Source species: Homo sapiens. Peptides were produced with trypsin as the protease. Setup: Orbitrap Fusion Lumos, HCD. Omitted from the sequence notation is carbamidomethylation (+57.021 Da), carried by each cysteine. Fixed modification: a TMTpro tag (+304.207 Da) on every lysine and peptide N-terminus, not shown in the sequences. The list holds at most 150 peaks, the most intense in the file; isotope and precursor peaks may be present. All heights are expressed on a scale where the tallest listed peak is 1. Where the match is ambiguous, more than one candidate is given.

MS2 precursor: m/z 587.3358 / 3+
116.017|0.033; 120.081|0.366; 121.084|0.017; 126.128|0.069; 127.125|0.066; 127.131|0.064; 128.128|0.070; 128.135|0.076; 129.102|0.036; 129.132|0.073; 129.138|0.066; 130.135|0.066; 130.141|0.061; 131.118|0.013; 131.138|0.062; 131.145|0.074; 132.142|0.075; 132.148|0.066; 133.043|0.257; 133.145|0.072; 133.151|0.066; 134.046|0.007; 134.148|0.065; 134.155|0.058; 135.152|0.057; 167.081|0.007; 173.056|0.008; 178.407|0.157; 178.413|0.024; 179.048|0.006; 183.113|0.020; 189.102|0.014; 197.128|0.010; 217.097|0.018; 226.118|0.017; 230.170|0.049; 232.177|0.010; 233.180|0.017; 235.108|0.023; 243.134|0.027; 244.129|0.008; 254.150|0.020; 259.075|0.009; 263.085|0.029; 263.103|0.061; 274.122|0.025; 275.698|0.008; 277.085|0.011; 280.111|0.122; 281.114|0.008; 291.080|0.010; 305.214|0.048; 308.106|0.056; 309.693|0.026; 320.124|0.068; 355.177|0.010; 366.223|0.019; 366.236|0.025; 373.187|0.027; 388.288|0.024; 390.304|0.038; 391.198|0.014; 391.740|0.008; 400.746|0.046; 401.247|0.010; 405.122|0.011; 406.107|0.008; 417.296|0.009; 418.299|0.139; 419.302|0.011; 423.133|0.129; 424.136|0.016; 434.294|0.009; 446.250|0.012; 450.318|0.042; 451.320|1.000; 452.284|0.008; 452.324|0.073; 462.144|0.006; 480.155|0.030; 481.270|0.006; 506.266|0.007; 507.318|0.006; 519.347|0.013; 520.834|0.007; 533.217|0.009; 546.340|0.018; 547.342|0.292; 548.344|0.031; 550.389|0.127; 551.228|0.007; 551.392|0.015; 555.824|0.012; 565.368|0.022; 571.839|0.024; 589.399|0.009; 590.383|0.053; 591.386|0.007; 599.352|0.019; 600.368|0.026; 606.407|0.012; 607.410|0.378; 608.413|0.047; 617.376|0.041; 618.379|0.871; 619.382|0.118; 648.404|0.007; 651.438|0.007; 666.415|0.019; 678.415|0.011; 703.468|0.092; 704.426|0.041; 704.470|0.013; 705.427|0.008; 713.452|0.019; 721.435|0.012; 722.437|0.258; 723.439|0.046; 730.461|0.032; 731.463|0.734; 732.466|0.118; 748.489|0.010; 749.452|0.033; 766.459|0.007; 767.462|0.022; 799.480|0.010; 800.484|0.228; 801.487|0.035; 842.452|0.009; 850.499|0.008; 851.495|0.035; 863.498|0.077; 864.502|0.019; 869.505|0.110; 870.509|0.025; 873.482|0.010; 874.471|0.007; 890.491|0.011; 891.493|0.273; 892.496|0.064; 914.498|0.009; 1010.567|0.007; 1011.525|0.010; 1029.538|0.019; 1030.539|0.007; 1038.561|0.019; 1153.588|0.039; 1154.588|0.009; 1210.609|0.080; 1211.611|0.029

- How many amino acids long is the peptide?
  Length: 10 residues.

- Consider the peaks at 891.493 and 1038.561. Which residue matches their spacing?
  The residue matching the gap of 147.068 is phenylalanine (F), residue mass 147.068.

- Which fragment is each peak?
  120.081 → immonium F
121.084 → immonium F 13C
126.128 → reporter
127.125 → reporter
127.131 → reporter
128.128 → reporter
128.135 → reporter
129.132 → reporter
129.138 → reporter
130.135 → reporter
130.141 → reporter
131.138 → reporter
131.145 → reporter
132.142 → reporter
132.148 → reporter
133.043 → immonium C(cam)
133.145 → reporter
133.151 → reporter
134.046 → immonium C(cam) 13C
134.148 → reporter
134.155 → reporter
135.152 → reporter
173.056 → internal DG
235.108 → internal FD-CO
263.103 → internal FD
274.122 → internal LC
275.698 → y2++
280.111 → internal CF-CO
281.114 → internal CF-CO 13C
305.214 → whole tag
308.106 → internal CF
320.124 → internal FDG
390.304 → a1
418.299 → b1
419.302 → b1 13C
423.133 → internal CFD
424.136 → internal CFD 13C
434.294 → y1-NH3
451.320 → y1
452.324 → y1 13C
480.155 → internal CFDG
506.266 → y6-H2O++
519.347 → a2
547.342 → b2
548.344 → b2 13C
550.389 → y2
551.392 → y2 13C
589.399 → y3-H2O
590.383 → a3
591.386 → a3 13C
600.368 → b3-H2O
607.410 → y3
608.413 → y3 13C
618.379 → b3
619.382 → b3 13C
703.468 → a4
704.426 → y4-H2O
704.470 → a4 13C
705.427 → y4-H2O 13C
713.452 → b4-H2O
722.437 → y4
723.439 → y4 13C
731.463 → b4
732.466 → b4 13C
851.495 → y5-H2O
863.498 → a5
864.502 → a5 13C
869.505 → y5
870.509 → y5 13C
873.482 → b5-H2O
891.493 → b5
892.496 → b5 13C
1010.567 → a6
1011.525 → y6-H2O
1029.538 → y6
1030.539 → y6 13C
1038.561 → b6
1153.588 → b7
1154.588 → b7 13C
1210.609 → b8
1211.611 → b8 13C

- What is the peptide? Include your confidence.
  1) LEALCFDGVK (confidence 99%)

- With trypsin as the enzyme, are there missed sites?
  Missed cleavages: none.

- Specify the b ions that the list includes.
  b1, b2, b3, b4, b5, b6, b7 and b8.